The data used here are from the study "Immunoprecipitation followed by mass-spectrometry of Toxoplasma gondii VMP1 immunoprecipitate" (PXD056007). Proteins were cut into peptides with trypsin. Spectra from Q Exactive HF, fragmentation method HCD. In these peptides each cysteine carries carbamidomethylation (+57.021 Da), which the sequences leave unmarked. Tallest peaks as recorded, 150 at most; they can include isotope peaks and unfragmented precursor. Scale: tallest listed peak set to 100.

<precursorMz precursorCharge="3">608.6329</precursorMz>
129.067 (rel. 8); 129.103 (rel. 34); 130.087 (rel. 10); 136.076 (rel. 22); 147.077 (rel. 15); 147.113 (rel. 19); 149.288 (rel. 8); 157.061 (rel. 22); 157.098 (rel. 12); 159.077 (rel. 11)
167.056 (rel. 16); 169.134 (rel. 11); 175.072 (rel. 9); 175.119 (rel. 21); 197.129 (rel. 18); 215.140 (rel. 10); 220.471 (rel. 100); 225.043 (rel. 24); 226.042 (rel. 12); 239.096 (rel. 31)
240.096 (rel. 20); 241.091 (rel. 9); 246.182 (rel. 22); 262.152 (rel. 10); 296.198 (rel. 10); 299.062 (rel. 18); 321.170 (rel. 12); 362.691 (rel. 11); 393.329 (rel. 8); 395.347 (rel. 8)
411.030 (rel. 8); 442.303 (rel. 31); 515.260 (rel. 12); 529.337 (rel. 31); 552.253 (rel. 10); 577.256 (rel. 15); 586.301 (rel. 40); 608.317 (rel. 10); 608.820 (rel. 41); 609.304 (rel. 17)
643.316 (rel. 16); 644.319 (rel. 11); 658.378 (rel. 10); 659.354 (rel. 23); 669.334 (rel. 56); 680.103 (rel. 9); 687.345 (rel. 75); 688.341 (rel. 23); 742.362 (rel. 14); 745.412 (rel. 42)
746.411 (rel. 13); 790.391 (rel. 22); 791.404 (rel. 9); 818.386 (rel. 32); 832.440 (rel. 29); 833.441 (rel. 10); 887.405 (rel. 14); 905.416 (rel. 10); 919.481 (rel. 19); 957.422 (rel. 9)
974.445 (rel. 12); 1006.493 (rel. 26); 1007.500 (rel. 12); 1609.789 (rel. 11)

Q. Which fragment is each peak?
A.
* 129.103 = y1-H2O
* 130.087 = y1-NH3
* 147.077 = internal-SS-CO
* 147.113 = y1
* 157.061 = internal-SS-H2O
* 169.134 = internal-PV-CO
* 175.072 = internal-SS
* 197.129 = internal-PV
* 246.182 = y2
* 296.198 = internal-PVV
* 442.303 = y4
* 515.260 = b4
* 529.337 = y5
* 586.301 = b5
* 658.378 = y6
* 659.354 = a6
* 669.334 = b6-H2O
* 687.345 = b6
* 745.412 = y7
* 746.411 = y7 iso1
* 790.391 = a7
* 818.386 = b7
* 832.440 = y8
* 833.441 = y8 iso1
* 887.405 = b8-H2O
* 905.416 = b8
* 919.481 = y9
* 974.445 = b9-H2O

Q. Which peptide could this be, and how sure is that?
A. RQETATMSSSSESPVVK (prob. 0.99)

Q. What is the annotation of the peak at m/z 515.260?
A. The ion b4 gives the peak at m/z 515.260; it corresponds to the first 4 residues (RQET), charge 1+.

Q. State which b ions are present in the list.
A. b4, b5, b6, b7 and b8.

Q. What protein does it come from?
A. Putative transmembrane protein (BN1205_003920, A0A125YRA5), residues 108 to 124.

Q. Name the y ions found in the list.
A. y1, y2, y4, y5, y6, y7, y8 and y9.